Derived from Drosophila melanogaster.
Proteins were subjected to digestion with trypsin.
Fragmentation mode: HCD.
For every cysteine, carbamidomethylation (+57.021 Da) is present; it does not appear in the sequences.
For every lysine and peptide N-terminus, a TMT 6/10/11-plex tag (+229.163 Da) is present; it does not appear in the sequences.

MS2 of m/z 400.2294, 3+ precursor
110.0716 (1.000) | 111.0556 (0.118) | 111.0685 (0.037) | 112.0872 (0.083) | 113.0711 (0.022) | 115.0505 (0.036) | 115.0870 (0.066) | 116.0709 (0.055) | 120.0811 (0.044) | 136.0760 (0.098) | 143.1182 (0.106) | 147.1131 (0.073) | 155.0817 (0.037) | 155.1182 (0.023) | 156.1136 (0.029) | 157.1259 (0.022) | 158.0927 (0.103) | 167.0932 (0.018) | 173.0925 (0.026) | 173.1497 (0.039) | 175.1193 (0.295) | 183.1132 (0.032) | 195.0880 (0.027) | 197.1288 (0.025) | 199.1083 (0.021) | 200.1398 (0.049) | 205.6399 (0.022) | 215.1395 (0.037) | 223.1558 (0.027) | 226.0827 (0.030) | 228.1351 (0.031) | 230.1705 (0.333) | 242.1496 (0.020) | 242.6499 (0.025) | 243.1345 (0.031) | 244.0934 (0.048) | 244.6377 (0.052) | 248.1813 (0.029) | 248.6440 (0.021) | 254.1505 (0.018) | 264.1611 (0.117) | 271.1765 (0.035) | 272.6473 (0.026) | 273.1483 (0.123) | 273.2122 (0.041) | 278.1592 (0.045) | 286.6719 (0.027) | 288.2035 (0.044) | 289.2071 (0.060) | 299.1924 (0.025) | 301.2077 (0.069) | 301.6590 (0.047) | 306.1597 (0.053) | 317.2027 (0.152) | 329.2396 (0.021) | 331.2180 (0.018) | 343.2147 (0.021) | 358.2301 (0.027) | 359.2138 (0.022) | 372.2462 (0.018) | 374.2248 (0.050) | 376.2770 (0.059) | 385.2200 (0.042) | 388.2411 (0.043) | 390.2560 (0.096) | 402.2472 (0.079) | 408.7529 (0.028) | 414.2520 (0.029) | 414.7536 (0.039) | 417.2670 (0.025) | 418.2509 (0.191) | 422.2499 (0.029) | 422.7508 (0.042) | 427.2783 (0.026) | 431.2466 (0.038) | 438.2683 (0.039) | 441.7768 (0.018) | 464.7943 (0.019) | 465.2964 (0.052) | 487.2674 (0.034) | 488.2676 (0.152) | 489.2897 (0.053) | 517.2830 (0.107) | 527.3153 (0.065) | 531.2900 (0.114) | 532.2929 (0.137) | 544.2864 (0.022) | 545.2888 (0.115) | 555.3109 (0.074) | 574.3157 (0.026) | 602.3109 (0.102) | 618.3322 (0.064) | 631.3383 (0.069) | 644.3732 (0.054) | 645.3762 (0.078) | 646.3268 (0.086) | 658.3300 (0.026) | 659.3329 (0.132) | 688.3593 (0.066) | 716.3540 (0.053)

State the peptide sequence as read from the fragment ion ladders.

Given a precursor m/z of 400.2294 and a charge of 3+, the neutral mass equals 1197.666 Da.

y ions read from the C-terminal end; the starting point is water plus a proton (19.018):
y1 175.1193: +156.1015 = R
y2 288.2035: +113.0842 = L/I
y3 402.2472: +114.0437 = N
y4 531.2900: +129.0428 = E
y5 644.3732: +113.0832 = L/I
From: last y ion; to: whole peptide (MH+); difference: 554.30 = residues not identified by this step

b series, N-terminal residue first, counted from a proton (1.007):
b1 317.2027: +316.1954 = S with the terminal +229.16
b2 418.2509: +101.0482 = T
b3 555.3109: +137.0600 = H

The peptide assignment is STHIENLR, for which the calculated mass is 1197.667 Da. Telling L from I takes more than these masses.

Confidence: 99%
Identified fragments: 110.0716 -> immonium H; 112.0872 -> immonium R-NH3; 158.0927 -> y(1)-NH3; 175.1193 -> y(1); 230.1705 -> tag ion; 271.1765 -> y(2)-NH3; 278.1592 -> b(3)^2+; 288.2035 -> y(2); 289.2071 -> a(1); 317.2027 -> b(1); 385.2200 -> y(3)-NH3; 390.2560 -> a(2); 402.2472 -> y(3); 418.2509 -> b(2); 527.3153 -> a(3); 531.2900 -> y(4); 555.3109 -> b(3); 644.3732 -> y(5)